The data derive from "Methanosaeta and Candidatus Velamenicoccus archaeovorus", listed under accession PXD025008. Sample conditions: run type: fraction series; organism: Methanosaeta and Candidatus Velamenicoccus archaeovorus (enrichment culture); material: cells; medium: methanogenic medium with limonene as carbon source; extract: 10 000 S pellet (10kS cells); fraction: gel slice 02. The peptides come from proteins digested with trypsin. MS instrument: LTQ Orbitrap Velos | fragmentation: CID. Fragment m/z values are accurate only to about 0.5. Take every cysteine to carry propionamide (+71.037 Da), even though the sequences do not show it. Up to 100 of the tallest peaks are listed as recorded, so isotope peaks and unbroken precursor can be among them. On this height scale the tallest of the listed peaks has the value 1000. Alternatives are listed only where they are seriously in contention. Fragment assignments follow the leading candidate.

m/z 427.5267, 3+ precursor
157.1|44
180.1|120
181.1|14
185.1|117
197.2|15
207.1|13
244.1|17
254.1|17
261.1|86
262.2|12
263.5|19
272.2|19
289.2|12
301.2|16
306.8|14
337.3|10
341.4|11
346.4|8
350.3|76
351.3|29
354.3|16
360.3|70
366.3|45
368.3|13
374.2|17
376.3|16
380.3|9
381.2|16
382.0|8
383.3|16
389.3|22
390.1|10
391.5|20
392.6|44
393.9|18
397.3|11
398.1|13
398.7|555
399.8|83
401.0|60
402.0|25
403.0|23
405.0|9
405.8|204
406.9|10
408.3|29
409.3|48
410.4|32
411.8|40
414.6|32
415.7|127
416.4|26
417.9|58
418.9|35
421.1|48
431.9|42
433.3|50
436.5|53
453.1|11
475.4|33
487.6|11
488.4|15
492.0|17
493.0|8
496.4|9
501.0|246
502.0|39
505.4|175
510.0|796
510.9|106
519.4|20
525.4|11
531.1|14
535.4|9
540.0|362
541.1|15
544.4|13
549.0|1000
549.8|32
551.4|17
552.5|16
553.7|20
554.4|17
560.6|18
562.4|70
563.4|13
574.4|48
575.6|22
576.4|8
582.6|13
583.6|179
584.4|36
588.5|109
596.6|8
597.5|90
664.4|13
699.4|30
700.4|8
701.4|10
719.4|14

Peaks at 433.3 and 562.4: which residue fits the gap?
The separation is 129.1, consistent with glutamate (E) at residue mass 129.0.

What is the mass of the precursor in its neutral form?
It is 1279.558 Da, since (m/z − 1.00728) × 3 gives that value.

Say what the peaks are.
185.1 [b2], 350.3 [y7(2+)], 398.7 [y11(3+)], 415.7 [b7-H2O(2+)], 431.9 [y8(2+)], 433.3 [y5], 505.4 [y9(2+)], 540.0 [y10-H2O(2+)], 549.0 [y10(2+)], 562.4 [y6], 563.4 [y6 isotope], 588.5 [y11-H2O(2+)], 597.5 [y11(2+)], 699.4 [y7], 700.4 [y7 isotope]

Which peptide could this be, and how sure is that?
SPSFYHEGSGGR [99%]

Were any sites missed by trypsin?
None.